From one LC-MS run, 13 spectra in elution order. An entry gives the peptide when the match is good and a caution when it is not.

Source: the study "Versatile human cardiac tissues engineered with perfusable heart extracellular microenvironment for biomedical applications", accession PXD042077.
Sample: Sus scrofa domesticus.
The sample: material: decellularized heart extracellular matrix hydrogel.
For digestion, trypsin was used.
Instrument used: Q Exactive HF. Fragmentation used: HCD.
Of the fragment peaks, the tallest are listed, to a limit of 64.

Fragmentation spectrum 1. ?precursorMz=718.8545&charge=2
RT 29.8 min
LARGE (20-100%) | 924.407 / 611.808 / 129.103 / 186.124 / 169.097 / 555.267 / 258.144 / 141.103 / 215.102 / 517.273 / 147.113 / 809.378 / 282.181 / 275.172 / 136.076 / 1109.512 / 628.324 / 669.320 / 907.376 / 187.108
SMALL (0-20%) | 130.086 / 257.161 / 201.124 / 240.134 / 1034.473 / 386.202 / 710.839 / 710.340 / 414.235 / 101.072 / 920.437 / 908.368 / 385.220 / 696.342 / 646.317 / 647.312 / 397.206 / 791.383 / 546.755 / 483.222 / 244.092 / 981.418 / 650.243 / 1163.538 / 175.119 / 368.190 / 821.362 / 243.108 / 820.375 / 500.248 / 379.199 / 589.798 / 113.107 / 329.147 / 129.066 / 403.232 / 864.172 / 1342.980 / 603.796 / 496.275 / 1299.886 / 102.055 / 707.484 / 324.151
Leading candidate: VDLK(cam)DYENQQK
Confidence: about even, 60%
Lower-ranked matches: VDLKD(cam)YENQQK - less likely, 15%; none of these - less likely, 25%
The fragments leave the site open.
Precursor neutral mass: 1435.694 Da
Fragment ions (best match):
* 101.07 = imm Q
* 102.06 = imm E
* 129.10 = y1-H2O+
* 130.09 = y1-NH3+
* 136.08 = imm Y
* 147.11 = y1+
* 187.11 = a2+
* 215.10 = b2+
* 243.11 = int NQ
* 244.09 = int EN
* 257.16 = y2-H2O+
* 258.14 = y2-NH3+
* 275.17 = y2+
* 385.22 = y3-H2O+
* 386.20 = y3-NH3+
* 403.23 = y3+
* 414.24 = int DLK(cam)
* 496.28 = b4-NH3+
* 500.25 = y4-NH3+
* 517.27 = y4+
* 546.76 = y8-NH3++
* 555.27 = y8++
* 611.81 = y9++
* 628.32 = b5+
* 646.32 = y5+
* 669.32 = y10++
* 710.34 = parent-NH3++
* 710.84 = parent-NH3++ M+1
* 791.38 = b6+
* 809.38 = y6+
* 907.38 = y7-NH3+
* 920.44 = b7+
* 924.41 = y7+
* 1034.47 = b8+
* 1109.51 = y8+

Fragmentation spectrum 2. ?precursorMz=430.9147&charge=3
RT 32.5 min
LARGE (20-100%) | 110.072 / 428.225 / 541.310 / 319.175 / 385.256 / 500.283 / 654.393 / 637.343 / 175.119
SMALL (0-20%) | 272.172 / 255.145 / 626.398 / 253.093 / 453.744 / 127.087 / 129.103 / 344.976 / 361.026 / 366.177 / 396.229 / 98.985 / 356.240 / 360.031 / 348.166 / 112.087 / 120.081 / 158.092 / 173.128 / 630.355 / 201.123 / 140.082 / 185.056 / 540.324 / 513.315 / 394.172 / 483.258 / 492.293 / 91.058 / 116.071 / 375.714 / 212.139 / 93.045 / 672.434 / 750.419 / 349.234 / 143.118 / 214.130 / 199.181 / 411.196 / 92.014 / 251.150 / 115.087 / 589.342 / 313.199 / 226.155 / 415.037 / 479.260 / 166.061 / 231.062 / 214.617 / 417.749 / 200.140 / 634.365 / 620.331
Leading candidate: (cam)-RVDIIHDLPR
Confidence: highly likely, 85%
Lower-ranked matches: none of these - less likely, 15%
Formula: C56H95N19O16; Precursor error: +1.4 ppm; Precursor neutral mass: 1289.722 Da
Fragment ions:
* 110.07 = imm H
* 112.09 = imm R-NH3
* 158.09 = y1-NH3+
* 175.12 = y1+
* 214.13 = b1+
* 214.62 = b3++
* 251.15 = int IH
* 253.09 = int HD
* 255.15 = y2-NH3+
* 272.17 = y2+
* 313.20 = b2+
* 319.18 = y5++
* 366.18 = int IHD
* 375.71 = y6++
* 385.26 = y3+
* 396.23 = b6++
* 411.20 = b3-NH3+
* 428.23 = b3+
* 453.74 = b7++
* 479.26 = int DIIH
* 483.26 = y4-NH3+
* 500.28 = y4+
* 513.32 = a4+
* 541.31 = b4+
* 626.40 = a5+
* 637.34 = y5+
* 654.39 = b5+
* 750.42 = y6+

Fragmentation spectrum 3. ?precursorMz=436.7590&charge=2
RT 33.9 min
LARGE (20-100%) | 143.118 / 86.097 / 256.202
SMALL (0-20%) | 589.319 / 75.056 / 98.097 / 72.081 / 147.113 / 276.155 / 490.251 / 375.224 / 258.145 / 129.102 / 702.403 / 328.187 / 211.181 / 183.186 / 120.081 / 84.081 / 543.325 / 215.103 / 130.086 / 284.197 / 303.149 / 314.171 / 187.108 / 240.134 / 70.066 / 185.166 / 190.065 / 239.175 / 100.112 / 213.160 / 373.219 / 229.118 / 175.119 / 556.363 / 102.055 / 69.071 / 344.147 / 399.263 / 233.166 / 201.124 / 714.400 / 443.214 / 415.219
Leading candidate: (cam)-ILVDVEK
Confidence: highly likely, 90%
Formula: C39H69N9O13; Precursor error: +2.2 ppm; Precursor neutral mass: 871.503 Da
Fragment ions:
* 72.08 = imm V
* 84.08 = imm K-NH3
* 86.10 = imm L/I
* 102.06 = imm E
* 129.10 = y1-H2O+
* 130.09 = y1-NH3+
* 143.12 = a1+
* 147.11 = y1+
* 185.17 = int LV-CO
* 187.11 = int VD-CO
* 201.12 = int VE-CO
* 213.16 = int LV
* 215.10 = int VD
* 229.12 = int VE
* 256.20 = a2+
* 258.15 = y2-H2O+
* 276.16 = y2+
* 284.20 = b2+
* 314.17 = int VDV
* 328.19 = int LVD
* 344.15 = int DVE
* 375.22 = y3+
* 443.21 = int VDVE
* 490.25 = y4+
* 589.32 = y5+
* 702.40 = y6+

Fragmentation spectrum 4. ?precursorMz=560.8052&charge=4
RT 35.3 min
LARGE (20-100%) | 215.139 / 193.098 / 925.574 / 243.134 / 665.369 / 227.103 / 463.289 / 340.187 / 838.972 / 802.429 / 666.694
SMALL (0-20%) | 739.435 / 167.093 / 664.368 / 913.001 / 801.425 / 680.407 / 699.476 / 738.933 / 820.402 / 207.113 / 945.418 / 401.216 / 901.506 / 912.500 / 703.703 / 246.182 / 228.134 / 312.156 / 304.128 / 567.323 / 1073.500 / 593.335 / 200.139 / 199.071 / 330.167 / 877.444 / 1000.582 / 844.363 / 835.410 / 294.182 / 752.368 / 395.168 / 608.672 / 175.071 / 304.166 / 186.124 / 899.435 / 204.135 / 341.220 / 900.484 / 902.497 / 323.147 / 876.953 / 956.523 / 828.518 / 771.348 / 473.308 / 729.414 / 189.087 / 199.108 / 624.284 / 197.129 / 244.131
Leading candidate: IESSFAEH(cam)QTKPEILNLVK
Confidence: about even, 60%
Lower-ranked matches: IESSFAEHQTK(cam)PEILNLVK - less likely, 10%; none of these - less likely, 30%
The fragments leave the site open.
Precursor neutral mass: 2239.192 Da
Fragment ions (best match):
* 215.14 = a2+
* 243.13 = b2+
* 246.18 = y2+
* 312.16 = b3-H2O+
* 330.17 = b3+
* 340.19 = int PEI
* 341.22 = int ILN
* 395.17 = int AEH(cam)
* 463.29 = y8++
* 473.31 = y4+
* 608.67 = y15+++
* 666.69 = y17+++
* 699.48 = y6+
* 738.93 = y12++
* 739.44 = y12++ M+1
* 828.52 = y7+
* 838.97 = y14++
* 912.50 = y15++
* 913.00 = y15++ M+1
* 925.57 = y8+

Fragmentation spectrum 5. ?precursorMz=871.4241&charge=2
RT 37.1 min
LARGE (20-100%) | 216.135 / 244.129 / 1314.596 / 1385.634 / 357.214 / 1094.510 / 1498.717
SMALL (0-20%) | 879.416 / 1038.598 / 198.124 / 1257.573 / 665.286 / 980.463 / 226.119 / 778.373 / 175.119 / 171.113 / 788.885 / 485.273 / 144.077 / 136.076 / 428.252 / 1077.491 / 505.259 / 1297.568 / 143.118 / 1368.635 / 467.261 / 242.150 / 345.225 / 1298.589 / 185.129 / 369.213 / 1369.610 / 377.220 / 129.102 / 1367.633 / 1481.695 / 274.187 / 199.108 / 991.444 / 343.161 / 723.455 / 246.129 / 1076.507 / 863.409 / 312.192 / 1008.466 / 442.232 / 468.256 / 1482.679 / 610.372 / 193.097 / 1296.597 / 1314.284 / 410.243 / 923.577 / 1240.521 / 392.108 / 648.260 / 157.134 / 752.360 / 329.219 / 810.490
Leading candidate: (cam)-SVIAGYNTTLC(cam)C(cam)AVR
Confidence: more likely than not, 65%
Lower-ranked matches: none of these - less likely, 35%
Precursor neutral mass: 1740.834 Da
Fragment ions:
* 136.08 = imm Y
* 143.12 = int AV-CO
* 157.13 = int IA-CO
* 171.11 = int AV
* 175.12 = y1+
* 185.13 = int IA
* 216.14 = a2+
* 226.12 = b2-H2O+
* 242.15 = int IAG
* 244.13 = b2+
* 274.19 = y2+
* 329.22 = a3+
* 345.23 = y3+
* 357.21 = b3+
* 392.11 = int C(cam)C(cam)A
* 410.24 = b4-H2O+
* 428.25 = b4+
* 467.26 = b5-H2O+
* 485.27 = b5+
* 505.26 = y4+
* 648.26 = y5-NH3+
* 665.29 = y5+
* 778.37 = y6+
* 879.42 = y7+
* 980.46 = y8+
* 1076.51 = y9-H2O+
* 1077.49 = y9-NH3+
* 1094.51 = y9+
* 1257.57 = y10+
* 1297.57 = y11-NH3+
* 1314.60 = y11+
* 1367.63 = y12-H2O+
* 1368.64 = y12-H2O+ M+1
* 1385.63 = y12+
* 1481.70 = y13-NH3+
* 1498.72 = y13+

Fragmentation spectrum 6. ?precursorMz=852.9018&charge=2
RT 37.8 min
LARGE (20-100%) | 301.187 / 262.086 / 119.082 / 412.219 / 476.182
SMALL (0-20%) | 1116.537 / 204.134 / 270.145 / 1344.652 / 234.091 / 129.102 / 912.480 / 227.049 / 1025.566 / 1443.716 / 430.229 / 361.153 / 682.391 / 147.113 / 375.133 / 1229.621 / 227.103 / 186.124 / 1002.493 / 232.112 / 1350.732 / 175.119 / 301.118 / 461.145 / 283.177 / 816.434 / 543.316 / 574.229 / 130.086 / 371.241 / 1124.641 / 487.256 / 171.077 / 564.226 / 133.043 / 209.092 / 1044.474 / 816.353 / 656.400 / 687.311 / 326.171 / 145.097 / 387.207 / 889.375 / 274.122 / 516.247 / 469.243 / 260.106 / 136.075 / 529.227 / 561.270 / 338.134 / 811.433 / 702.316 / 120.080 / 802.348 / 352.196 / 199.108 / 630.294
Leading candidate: TC(cam)VDINE(cam)C(cam)LLEPGK
Confidence: highly likely, 90%
Formula: C70H117N19O26S2; Precursor error: +1.9 ppm; Precursor neutral mass: 1703.789 Da
Fragment ions:
* 129.10 = y1-H2O+
* 130.09 = y1-NH3+
* 133.04 = imm C(cam)
* 147.11 = y1+
* 186.12 = y2-H2O+
* 199.11 = int EP-CO
* 204.13 = y2+
* 209.09 = int EP-H2O
* 227.10 = int EP
* 232.11 = int C(cam)V-CO
* 234.09 = a2+
* 260.11 = int C(cam)V
* 262.09 = b2+
* 274.12 = int C(cam)L
* 283.18 = y3-H2O+
* 301.19 = y3+
* 361.15 = b3+
* 375.13 = int C(cam)VD
* 387.21 = int C(cam)LL
* 412.22 = y4-H2O+
* 430.23 = y4+
* 461.15 = int NE(cam)C(cam)
* 476.18 = b4+
* 516.25 = int C(cam)LLE
* 529.23 = int DINE(cam)
* 543.32 = y5+
* 574.23 = int INE(cam)C(cam)
* 656.40 = y6+
* 816.43 = y7+
* 889.38 = b7+
* 1002.49 = y8+
* 1116.54 = y9+
* 1229.62 = y10+
* 1344.65 = y11+
* 1443.72 = y12+

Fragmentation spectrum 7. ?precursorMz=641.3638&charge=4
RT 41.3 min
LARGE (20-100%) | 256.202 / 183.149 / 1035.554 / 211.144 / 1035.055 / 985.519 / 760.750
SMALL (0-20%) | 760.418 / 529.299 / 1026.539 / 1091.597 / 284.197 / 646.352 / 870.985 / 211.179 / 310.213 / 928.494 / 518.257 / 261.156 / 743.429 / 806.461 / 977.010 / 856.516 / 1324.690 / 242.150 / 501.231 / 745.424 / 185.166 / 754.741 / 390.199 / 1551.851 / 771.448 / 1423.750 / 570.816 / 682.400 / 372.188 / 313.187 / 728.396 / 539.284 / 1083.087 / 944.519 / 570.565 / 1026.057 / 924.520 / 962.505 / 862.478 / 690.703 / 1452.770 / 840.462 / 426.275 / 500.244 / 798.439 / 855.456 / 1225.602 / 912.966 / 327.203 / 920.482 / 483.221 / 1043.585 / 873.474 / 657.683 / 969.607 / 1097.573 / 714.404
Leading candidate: (cam)-LLPLVNDEALIRDVAQVKQENK
Confidence: more likely than not, 70%
Lower-ranked matches: none of these - less likely, 30%
Precursor neutral mass: 2561.426 Da
Fragment ions:
* 183.15 = int LP-CO
* 211.14 = int LP
* 256.20 = a2+
* 261.16 = y2+
* 284.20 = b2+
* 310.21 = int PLV
* 327.20 = int LVN
* 372.19 = y3-H2O+
* 390.20 = y3+
* 500.24 = y4-H2O+
* 501.23 = y4-NH3+
* 518.26 = y4+
* 539.28 = int PLVND
* 570.57 = y20++++
* 570.82 = y20++++ M+1
* 646.35 = y5+
* 682.40 = b18+++
* 714.40 = y12++
* 728.40 = y6-NH3+
* 745.42 = y6+
* 806.46 = y14++
* 862.48 = y15-NH3++
* 870.99 = y15++
* 873.47 = y7+
* 928.49 = y16++
* 944.52 = y8+
* 977.01 = y17-NH3++
* 985.52 = y17++
* 1026.06 = y18-H2O++
* 1035.06 = y18++
* 1035.55 = y18++ M+1
* 1043.59 = y9+
* 1083.09 = y19-NH3++
* 1091.60 = y19++

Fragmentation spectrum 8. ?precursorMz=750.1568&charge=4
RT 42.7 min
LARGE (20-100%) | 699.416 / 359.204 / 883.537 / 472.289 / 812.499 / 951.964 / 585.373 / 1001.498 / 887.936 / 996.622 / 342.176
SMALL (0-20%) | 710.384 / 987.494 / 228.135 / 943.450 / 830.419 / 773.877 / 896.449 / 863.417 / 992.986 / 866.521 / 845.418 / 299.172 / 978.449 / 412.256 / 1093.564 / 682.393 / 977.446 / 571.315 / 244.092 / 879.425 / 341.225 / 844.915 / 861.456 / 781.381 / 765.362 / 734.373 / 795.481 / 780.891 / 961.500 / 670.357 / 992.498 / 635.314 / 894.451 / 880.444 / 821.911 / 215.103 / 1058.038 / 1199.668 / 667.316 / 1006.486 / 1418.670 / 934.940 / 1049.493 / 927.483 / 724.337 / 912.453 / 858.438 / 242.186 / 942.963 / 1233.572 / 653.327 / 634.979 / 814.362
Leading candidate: VDLKDYENQQK(cam)QLDQVIAINLLPSR
Confidence: more likely than not, 70%
Lower-ranked matches: none of these - less likely, 30%
Precursor neutral mass: 2996.598 Da
Fragment ions:
* 215.10 = b2+
* 228.14 = y4-NH3++
* 242.19 = int LK
* 244.09 = int EN
* 299.17 = int AIN
* 342.18 = y3-NH3+
* 359.20 = y3+
* 412.26 = int QVIA
* 472.29 = y4+
* 571.32 = b5+
* 585.37 = y5+
* 634.98 = b15+++
* 635.31 = b15+++ M+1
* 682.39 = y6-NH3+
* 699.42 = y6+
* 734.37 = b6+
* 765.36 = b12-NH3++
* 773.88 = b12++
* 812.50 = y7+
* 821.91 = b13-NH3++
* 830.42 = b13++
* 863.42 = b7+
* 879.43 = b14-NH3++
* 883.54 = y8+
* 887.94 = b14++
* 942.96 = b15-H2O++
* 943.45 = b15-NH3++
* 951.96 = b15++
* 992.50 = b16-H2O++
* 992.99 = b16-NH3++
* 996.62 = y9+
* 1001.50 = b16++
* 1058.04 = b17++
* 1093.56 = b18++
* 1233.57 = b10+

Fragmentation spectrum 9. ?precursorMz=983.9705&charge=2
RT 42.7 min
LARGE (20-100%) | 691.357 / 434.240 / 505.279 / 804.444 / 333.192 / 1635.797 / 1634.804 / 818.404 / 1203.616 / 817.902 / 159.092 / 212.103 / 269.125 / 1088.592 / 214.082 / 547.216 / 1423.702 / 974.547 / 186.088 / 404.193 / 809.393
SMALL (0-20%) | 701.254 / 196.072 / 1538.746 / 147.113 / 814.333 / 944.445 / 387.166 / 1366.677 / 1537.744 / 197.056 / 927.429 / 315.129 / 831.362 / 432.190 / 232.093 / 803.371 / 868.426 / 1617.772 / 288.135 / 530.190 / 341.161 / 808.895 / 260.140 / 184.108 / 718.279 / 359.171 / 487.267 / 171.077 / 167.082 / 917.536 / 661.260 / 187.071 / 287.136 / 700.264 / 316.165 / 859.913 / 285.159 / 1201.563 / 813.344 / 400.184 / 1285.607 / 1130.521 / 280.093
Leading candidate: (cam)-SSTPNGYDNGIIWATWK
Confidence: more likely than not, 65%
Lower-ranked matches: none of these - less likely, 35%
Precursor neutral mass: 1965.926 Da
Fragment ions:
* 147.11 = y1+
* 159.09 = imm W
* 184.11 = int PN-CO
* 212.10 = int PN
* 214.08 = b2-H2O+
* 232.09 = b2+
* 260.14 = int TW-CO
* 269.13 = int PNG
* 285.16 = int NGI
* 288.14 = int TW
* 315.13 = b3-H2O+
* 316.17 = y2-NH3+
* 333.19 = y2+
* 341.16 = int WAT-H2O
* 359.17 = int WAT
* 400.18 = int STPN
* 432.19 = int PNGY
* 434.24 = y3+
* 487.27 = y4-H2O+
* 505.28 = y4+
* 547.22 = int PNGYD
* 661.26 = int PNGYDN
* 691.36 = y5+
* 804.44 = y6+
* 808.90 = y14-H2O++
* 809.39 = y14-NH3++
* 817.90 = y14++
* 818.40 = y14++ M+1
* 859.91 = y15-NH3++
* 868.43 = y15++
* 974.55 = y8+
* 1088.59 = y9+
* 1203.62 = y10+
* 1366.68 = y11+
* 1423.70 = y12+
* 1537.74 = y13+
* 1538.75 = y13+ M+1
* 1617.77 = y14-NH3+
* 1634.80 = y14+
* 1635.80 = y14+ M+1

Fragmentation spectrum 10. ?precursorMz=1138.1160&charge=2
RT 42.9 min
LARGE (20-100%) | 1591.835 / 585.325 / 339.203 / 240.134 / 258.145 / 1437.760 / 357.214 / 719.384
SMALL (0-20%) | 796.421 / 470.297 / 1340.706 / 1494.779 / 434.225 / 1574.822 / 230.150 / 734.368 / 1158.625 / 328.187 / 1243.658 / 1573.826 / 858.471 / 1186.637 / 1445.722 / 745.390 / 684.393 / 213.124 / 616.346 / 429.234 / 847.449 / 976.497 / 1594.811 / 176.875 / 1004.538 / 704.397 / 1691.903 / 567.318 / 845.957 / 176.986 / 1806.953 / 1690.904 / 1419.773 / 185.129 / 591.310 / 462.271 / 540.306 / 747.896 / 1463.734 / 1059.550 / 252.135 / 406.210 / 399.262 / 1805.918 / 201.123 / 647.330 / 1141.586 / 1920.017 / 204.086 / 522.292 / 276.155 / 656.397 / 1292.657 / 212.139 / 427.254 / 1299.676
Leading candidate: (cam)-VTVLDVPGPPGPIEISNVSAEK
Confidence: more likely than not, 70%
Lower-ranked matches: none of these - less likely, 30%
Precursor neutral mass: 2274.217 Da
Fragment ions:
* 201.12 = int TV
* 230.15 = a2+
* 240.13 = b2-H2O+
* 252.14 = int PGP
* 258.15 = b2+
* 276.16 = y2+
* 328.19 = int VLD
* 339.20 = b3-H2O+
* 357.21 = b3+
* 406.21 = int PGPPG
* 427.25 = int VLDV
* 429.23 = int TVLD
* 434.23 = y4+
* 462.27 = int PPGPI
* 470.30 = b4+
* 540.31 = int PIEIS
* 567.32 = b5-H2O+
* 585.33 = b5+
* 591.31 = int PPGPIE
* 647.33 = y6+
* 656.40 = a6+
* 684.39 = b6+
* 719.38 = y14++
* 734.37 = y7+
* 747.90 = y15++
* 796.42 = y16++
* 845.96 = y17++
* 847.45 = y8+
* 976.50 = y9+
* 1186.64 = b12+
* 1243.66 = y12+
* 1340.71 = y13+
* 1437.76 = y14+
* 1494.78 = y15+
* 1573.83 = y16-H2O+
* 1574.82 = y16-H2O+ M+1
* 1591.84 = y16+
* 1690.90 = y17+
* 1691.90 = y17+ M+1
* 1805.92 = y18+

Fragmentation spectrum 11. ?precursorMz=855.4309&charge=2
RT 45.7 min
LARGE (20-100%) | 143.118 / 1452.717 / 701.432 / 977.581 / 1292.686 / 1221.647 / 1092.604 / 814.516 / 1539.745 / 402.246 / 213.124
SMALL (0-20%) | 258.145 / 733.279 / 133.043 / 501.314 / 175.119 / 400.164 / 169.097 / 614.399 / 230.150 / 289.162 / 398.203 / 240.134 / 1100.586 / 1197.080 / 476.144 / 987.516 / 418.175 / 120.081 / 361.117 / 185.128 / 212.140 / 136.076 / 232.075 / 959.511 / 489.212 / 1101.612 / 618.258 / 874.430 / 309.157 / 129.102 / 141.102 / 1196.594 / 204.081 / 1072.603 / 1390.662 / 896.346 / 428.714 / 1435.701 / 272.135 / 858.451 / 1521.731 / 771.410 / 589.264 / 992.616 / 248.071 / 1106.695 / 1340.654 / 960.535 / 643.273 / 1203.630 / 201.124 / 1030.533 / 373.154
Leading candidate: (cam)-LSC(cam)AEDYLSLVLNR
Confidence: highly likely, 85%
Lower-ranked matches: none of these - less likely, 15%
Formula: C73H120N20O25S; Precursor error: +1.1 ppm; Precursor neutral mass: 1708.847 Da
Fragment ions:
* 133.04 = imm C(cam)
* 136.08 = imm Y
* 143.12 = a1+
* 175.12 = y1+
* 201.12 = int LS
* 204.08 = int C(cam)A-CO
* 230.15 = a2+
* 232.08 = int C(cam)A
* 240.13 = b2-H2O+
* 248.07 = int SC(cam)
* 258.15 = b2+
* 272.14 = y2-NH3+
* 289.16 = y2+
* 361.12 = int C(cam)AE
* 400.16 = b3-H2O+
* 402.25 = y3+
* 418.18 = b3+
* 476.14 = int C(cam)AED
* 489.21 = b4+
* 501.31 = y4+
* 614.40 = y5+
* 618.26 = b5+
* 701.43 = y6+
* 733.28 = b6+
* 814.52 = y7+
* 896.35 = b7+
* 977.58 = y8+
* 1092.60 = y9+
* 1203.63 = y10-H2O+
* 1221.65 = y10+
* 1292.69 = y11+
* 1435.70 = y12-NH3+
* 1452.72 = y12+
* 1521.73 = y13-H2O+
* 1539.75 = y13+

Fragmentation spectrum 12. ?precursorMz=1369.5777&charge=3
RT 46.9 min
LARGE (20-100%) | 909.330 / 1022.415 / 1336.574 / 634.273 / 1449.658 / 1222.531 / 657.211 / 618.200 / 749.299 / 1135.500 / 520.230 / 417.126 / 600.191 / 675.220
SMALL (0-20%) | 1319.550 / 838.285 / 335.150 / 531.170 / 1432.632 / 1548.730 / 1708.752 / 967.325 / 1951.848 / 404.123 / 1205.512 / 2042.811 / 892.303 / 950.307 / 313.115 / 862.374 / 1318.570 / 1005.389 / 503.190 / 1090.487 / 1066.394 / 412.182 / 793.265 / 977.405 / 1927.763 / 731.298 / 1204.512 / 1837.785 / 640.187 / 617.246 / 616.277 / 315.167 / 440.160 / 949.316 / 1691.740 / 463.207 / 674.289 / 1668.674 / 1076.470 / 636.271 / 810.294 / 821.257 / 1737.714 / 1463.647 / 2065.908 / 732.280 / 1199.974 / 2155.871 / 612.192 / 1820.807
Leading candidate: C(pyrocam)IC(cam)NSGYEVDSTGKNC(cam)VDINEC(cam)VLNSLLC(cam)DNGQC(cam)R
Confidence: more likely than not, 75%
Lower-ranked matches: none of these - less likely, 25%
Precursor neutral mass: 4105.711 Da
Fragment ions:
* 315.17 = int LNS
* 335.15 = y2+
* 404.12 = int NEC(cam)
* 417.13 = b3+
* 463.21 = y3+
* 503.19 = int NEC(cam)V
* 520.23 = y4+
* 531.17 = b4+
* 600.19 = b5-H2O+
* 617.25 = y5-NH3+
* 618.20 = b5+
* 634.27 = y5+
* 657.21 = b6-H2O+
* 675.22 = b6+
* 732.28 = y6-NH3+
* 749.30 = y6+
* 810.29 = a7+
* 821.26 = b7-NH3+
* 838.29 = b7+
* 892.30 = y7-NH3+
* 909.33 = y7+
* 949.32 = b8-H2O+
* 950.31 = b8-NH3+
* 967.33 = b8+
* 1005.39 = y8-NH3+
* 1022.42 = y8+
* 1066.39 = b9+
* 1090.49 = y18++
* 1135.50 = y9+
* 1199.97 = b21++
* 1204.51 = y10-H2O+
* 1205.51 = y10-NH3+
* 1222.53 = y10+
* 1318.57 = y11-H2O+
* 1319.55 = y11-NH3+
* 1336.57 = y11+
* 1432.63 = y12-NH3+
* 1449.66 = y12+
* 1463.65 = y25++
* 1548.73 = y13+
* 1668.67 = b15+
* 1691.74 = y14-NH3+
* 1708.75 = y14+
* 1837.79 = y15+
* 1927.76 = b17+
* 1951.85 = y16+
* 2155.87 = b19+

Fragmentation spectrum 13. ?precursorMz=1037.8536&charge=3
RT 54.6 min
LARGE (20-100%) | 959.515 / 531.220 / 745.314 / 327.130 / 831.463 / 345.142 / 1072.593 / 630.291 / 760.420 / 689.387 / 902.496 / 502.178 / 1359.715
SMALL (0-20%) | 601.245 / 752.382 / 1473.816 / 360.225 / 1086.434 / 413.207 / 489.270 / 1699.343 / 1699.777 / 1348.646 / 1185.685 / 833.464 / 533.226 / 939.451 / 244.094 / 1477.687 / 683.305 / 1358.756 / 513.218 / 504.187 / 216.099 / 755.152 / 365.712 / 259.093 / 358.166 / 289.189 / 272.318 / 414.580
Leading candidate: (cam)-GTEWVDPEDPTVIAETELLGAAASIEAAAK
Confidence: more likely than not, 75%
Lower-ranked matches: none of these - less likely, 25%
Precursor neutral mass: 3110.539 Da
Fragment ions:
* 216.10 = b2+
* 289.19 = y3+
* 327.13 = b3-H2O+
* 345.14 = b3+
* 360.23 = y4+
* 413.21 = int DPTV
* 489.27 = y5+
* 513.22 = b4-H2O+
* 531.22 = b4+
* 630.29 = b5+
* 689.39 = y7+
* 745.31 = b6+
* 760.42 = y8+
* 831.46 = y9+
* 902.50 = y10+
* 959.52 = y11+
* 1072.59 = y12+
* 1086.43 = b9+
* 1185.69 = y13+